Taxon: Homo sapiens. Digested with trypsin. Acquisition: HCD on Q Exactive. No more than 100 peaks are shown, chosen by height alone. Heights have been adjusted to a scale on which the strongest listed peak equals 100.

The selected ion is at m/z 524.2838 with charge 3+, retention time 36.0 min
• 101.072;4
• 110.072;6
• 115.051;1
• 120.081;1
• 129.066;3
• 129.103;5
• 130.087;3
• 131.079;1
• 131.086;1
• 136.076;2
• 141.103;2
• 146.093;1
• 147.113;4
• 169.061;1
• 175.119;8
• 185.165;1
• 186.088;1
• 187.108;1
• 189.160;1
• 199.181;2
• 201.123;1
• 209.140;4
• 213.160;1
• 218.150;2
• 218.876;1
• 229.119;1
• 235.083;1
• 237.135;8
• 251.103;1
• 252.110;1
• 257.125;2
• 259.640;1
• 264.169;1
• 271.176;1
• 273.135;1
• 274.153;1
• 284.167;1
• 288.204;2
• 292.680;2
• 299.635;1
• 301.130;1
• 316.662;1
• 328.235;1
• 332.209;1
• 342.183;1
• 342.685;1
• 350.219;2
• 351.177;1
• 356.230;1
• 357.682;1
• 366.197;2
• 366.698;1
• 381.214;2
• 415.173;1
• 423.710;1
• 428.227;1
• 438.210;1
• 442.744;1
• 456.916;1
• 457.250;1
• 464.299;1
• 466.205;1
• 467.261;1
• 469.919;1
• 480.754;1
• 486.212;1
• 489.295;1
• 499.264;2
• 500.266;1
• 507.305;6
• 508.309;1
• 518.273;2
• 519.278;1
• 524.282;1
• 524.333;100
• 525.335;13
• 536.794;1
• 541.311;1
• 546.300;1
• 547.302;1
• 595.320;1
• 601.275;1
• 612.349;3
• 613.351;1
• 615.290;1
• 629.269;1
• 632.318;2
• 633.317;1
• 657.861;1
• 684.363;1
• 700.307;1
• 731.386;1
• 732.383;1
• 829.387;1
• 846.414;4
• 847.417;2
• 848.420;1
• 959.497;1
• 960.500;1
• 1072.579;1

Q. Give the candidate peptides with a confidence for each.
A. AGQK[GG]LIDVNHYAK
Probability correct: 99%

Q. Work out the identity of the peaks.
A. 101.07 is a2, 110.07 is immonium H, 129.07 is b2, 129.10 is y1-H2O, 130.09 is y1-NH3, 136.08 is immonium Y, 147.11 is y1, 201.12 is y2-NH3, 218.15 is y2, 257.13 is b3, 259.64 is y4++, 316.66 is y5++, 351.18 is internal VNH, 357.68 is y6-NH3++, 366.20 is y6++, 366.70 is y6++ 13C, 381.21 is y3, 415.17 is internal NHY, 423.71 is y7++, 428.23 is internal GQK[GG], 466.21 is internal DVNH, 486.21 is internal NHYA, 499.26 is b4, 500.27 is y4-H2O, 518.27 is y4, 519.28 is y4 13C, 524.28 is precursor+++, 536.79 is y9++, 541.31 is internal GQK[GG]L, 595.32 is b5-NH3, 612.35 is b5, 613.35 is b5 13C, 615.29 is y5-NH3, 632.32 is y5, 633.32 is y5 13C, 657.86 is y10++, 731.39 is y6, 732.38 is y6 13C, 829.39 is y7-NH3, 846.41 is y7, 847.42 is y7 13C, 848.42 is y7 13C2, 959.50 is y8, 960.50 is y8 13C, 1072.58 is y9

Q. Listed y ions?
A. y1, y2, y3, y4, y5, y6, y7, y8, y9 and y10.

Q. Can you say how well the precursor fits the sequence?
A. The mass error is +2.1 ppm, as the calculated m/z is 524.2827.